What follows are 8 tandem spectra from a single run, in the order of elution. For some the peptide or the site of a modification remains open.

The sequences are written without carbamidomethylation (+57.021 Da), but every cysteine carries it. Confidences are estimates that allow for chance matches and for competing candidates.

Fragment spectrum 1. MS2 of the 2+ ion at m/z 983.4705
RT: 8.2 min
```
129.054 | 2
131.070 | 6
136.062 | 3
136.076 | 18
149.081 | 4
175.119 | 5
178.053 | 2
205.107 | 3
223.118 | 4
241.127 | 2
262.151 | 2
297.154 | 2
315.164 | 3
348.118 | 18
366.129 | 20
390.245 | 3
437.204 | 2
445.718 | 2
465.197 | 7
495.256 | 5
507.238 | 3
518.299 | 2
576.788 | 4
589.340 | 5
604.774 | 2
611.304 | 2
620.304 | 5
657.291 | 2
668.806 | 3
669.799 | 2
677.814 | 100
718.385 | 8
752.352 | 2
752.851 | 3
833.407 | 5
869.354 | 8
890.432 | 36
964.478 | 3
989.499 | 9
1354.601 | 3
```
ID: not identified
Precursor neutral mass: 1964.926 Da

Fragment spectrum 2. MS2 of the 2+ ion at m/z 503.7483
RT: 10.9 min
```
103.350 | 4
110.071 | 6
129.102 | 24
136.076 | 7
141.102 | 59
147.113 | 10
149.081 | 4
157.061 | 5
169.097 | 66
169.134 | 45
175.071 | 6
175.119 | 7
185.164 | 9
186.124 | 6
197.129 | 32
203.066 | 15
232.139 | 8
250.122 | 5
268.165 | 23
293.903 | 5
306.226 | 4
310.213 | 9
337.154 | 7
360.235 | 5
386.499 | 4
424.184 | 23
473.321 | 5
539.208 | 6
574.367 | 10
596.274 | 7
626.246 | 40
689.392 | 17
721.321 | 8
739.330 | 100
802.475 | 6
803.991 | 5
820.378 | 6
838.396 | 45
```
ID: no peptide assigned
Precursor neutral mass: 1005.482 Da

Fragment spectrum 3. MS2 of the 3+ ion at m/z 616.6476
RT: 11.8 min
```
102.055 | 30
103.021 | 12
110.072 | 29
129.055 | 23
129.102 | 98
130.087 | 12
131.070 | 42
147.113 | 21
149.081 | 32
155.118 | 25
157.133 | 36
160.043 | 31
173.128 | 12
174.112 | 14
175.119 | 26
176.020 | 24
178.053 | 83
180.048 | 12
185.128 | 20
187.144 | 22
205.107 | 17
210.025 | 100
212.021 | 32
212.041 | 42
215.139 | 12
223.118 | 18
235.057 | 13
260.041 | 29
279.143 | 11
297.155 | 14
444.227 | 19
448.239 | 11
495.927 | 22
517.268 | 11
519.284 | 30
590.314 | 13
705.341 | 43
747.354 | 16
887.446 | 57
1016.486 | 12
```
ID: no reliable match
Precursor neutral mass: 1846.921 Da

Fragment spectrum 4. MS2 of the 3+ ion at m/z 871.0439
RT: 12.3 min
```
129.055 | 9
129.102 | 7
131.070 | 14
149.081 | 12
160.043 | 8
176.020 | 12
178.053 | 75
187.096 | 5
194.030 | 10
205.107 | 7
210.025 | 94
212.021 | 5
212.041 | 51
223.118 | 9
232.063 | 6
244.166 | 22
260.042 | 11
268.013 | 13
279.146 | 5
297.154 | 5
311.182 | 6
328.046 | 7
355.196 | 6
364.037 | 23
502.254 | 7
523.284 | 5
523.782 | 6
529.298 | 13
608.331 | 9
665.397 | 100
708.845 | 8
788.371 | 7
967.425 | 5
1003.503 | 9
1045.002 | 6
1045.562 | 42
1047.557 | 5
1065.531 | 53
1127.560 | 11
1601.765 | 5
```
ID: no confident match
Precursor neutral mass: 2610.110 Da

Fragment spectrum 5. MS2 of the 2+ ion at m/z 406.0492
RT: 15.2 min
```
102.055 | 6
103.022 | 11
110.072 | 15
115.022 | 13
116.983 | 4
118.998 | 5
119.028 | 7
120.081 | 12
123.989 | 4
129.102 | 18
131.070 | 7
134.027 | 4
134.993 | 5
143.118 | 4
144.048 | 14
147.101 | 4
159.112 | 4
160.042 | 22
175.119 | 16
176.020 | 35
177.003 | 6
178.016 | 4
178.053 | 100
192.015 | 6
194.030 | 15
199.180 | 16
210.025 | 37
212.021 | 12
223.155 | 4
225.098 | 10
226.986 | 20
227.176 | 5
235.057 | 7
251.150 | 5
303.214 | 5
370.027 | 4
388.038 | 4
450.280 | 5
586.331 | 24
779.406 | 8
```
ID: unidentified
Precursor neutral mass: 810.084 Da

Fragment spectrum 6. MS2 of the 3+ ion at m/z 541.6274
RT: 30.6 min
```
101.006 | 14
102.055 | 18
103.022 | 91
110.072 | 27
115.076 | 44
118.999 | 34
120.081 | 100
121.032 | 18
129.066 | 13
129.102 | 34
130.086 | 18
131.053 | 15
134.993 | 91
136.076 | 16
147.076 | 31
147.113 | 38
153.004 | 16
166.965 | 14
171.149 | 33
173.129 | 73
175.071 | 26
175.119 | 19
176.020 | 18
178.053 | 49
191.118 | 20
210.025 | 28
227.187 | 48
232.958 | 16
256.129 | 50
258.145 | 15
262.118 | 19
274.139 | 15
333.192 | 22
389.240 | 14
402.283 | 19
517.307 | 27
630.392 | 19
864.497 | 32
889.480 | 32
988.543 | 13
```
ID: unknown
Precursor neutral mass: 1621.860 Da

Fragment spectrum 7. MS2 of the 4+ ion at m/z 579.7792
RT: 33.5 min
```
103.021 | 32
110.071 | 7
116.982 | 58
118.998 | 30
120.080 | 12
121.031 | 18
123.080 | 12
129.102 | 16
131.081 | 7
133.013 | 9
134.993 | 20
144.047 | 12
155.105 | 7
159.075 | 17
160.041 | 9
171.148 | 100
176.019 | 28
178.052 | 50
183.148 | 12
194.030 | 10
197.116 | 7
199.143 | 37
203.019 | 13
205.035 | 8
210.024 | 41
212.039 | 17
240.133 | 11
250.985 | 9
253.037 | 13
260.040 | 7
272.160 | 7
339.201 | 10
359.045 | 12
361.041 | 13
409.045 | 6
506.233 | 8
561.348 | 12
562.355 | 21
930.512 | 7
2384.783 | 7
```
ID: unassigned
Precursor neutral mass: 2315.088 Da

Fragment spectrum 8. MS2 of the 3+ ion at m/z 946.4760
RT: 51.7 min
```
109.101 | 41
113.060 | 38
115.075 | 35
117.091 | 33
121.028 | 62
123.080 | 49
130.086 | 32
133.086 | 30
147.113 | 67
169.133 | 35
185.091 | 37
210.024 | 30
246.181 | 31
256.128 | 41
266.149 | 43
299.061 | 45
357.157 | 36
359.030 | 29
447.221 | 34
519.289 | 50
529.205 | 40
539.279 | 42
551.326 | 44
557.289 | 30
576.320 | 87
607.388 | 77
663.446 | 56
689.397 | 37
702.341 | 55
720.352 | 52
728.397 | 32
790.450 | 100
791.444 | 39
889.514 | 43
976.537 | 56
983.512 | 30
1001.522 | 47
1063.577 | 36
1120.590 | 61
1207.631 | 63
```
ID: unidentified
Precursor neutral mass: 2836.406 Da

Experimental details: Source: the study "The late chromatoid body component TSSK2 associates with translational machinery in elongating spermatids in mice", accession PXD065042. Sample origin: Mus musculus. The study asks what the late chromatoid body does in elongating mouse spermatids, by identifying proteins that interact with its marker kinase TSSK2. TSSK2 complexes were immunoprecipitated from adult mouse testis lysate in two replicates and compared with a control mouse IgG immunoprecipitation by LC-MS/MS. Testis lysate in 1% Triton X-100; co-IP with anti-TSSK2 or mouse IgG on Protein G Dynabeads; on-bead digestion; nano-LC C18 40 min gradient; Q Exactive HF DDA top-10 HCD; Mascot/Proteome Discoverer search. Conditions of this sample: strain: C57BL/6; material: testis lysate; treatment: anti-TSSK2 immunoprecipitation; extract: co-immunoprecipitation on Protein G beads. Peptides were produced with trypsin as the protease. MS instrument: Q Exactive HF | fragmentation: HCD.